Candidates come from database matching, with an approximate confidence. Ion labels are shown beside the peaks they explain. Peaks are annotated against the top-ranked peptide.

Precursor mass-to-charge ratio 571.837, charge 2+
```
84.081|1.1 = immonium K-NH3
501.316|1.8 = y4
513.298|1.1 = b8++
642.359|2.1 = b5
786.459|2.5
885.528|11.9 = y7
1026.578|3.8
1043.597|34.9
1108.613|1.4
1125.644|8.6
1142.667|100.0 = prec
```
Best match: KEIRDINRV - probable, 90%
Modified residues: none
Explained intensity: 70%
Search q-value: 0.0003
Protein: Annexin A1 (ANXA1, P04083)
Species: Homo sapiens
Residues the ladder does not order: K1-E2, I3-D5, I6-R8

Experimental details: Species sampled: Homo sapiens. Digestion protocol: none (no protease). The peptides were measured on orbitrap.